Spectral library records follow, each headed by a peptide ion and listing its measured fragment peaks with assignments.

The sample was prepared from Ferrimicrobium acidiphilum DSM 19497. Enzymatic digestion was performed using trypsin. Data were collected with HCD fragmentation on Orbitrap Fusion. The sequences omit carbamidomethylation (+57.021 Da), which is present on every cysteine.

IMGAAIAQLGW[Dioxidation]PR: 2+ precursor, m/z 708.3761
169.134	7	?
173.406	7	?
175.119	2	y1
199.180	2	?
200.104	3	int. AQ
216.099	3	?
217.138	24	a2
227.175	2	?
245.133	9	b2
260.108	4	int. MGA
261.416	2	?
272.173	14	y2
302.155	15	b3
313.188	9	int. IAQ
331.145	12	int. MGAA
345.196	4	a4
373.191	7	b4
384.226	2	int. AIAQ
386.552	2	?
399.208	7	?
416.234	12	a5
426.273	4	int. IAQL
444.228	21	b5
445.225	2	?
473.217	10	y3-17
490.241	6	y3
512.291	6	?
515.267	8	?
523.553	2	?
525.267	3	?
529.317	7	a6
546.254	6	?
547.265	30	y4
557.313	10	b6
624.332	2	?
628.351	4	b7
642.347	3	?
646.344	3	?
651.841	3	y12^2+
660.349	20	y5
661.367	3	?
699.353	3	?
702.395	2	?
728.397	3	?
751.417	8	?
752.397	3	?
756.411	8	b8
771.393	3	?
788.408	32	y6
808.436	5	?
814.417	3	?
832.428	6	?
833.420	3	?
842.426	4	y7-17
859.443	100	y7
869.492	4	b9
870.458	5	?
972.526	49	y8
1043.563	42	y9
1114.592	7	y10
1115.612	4	?
1171.324	3	?
1171.620	59	y11
1302.650	6	y12
Assignment confidence: highly likely

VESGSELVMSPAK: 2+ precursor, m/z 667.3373
137.398	2	?
171.148	2	?
173.408	5	?
176.447	2	?
201.123	28	a2
203.103	3	?
229.118	28	b2
300.867	2	?
315.202	8	y3
316.149	3	b3
341.021	4	?
343.125	4	?
359.027	5	?
362.135	3	?
376.043	3	?
402.235	13	y4
429.091	3	?
524.772	3	?
533.276	15	y5
544.272	4	y11-18^2+
559.780	3	?
615.831	3	?
616.331	5	?
632.344	14	y6
649.326	6	?
658.330	9	prec-18^2+
702.332	3	b7
745.428	12	y7
874.468	10	y8
961.501	7	y9
1018.526	19	y10
1019.506	3	?
1087.548	6	y11-18
1088.564	3	?
1105.555	100	y11
1216.574	5	?
1234.594	11	y12
Assignment confidence: almost certain

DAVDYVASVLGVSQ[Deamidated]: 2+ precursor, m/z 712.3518
128.970	3	?
130.049	5	y1-18
136.075	4	imm. Y
148.060	31	y1
153.312	3	?
159.077	8	a2
173.383	19	?
173.402	30	?
187.071	17	b2
187.107	5	int. SV
215.104	4	int. VD
217.082	13	y2-18
235.093	100	y2
244.129	5	int. GVS
268.235	3	?
270.182	6	int. VLG
279.099	5	int. DY
286.140	12	b3
339.207	5	?
357.214	8	int. VASV
373.170	5	y4-18
378.168	9	int. VDY
401.165	11	b4
404.184	3	?
449.203	6	int. AVDY
455.219	4	?
456.283	6	?
465.159	5	?
504.266	6	y5
536.235	8	a5
548.270	4	?
564.232	23	b5
617.295	6	?
635.286	5	?
663.300	14	b6
716.356	5	?
719.555	4	?
732.318	10	?
734.343	12	b7
803.363	13	b8-18
821.377	12	b8
831.387	9	?
902.427	21	b9-18
920.446	5	b9
1072.536	5	b11-18
1090.531	7	b11
Assignment confidence: almost certain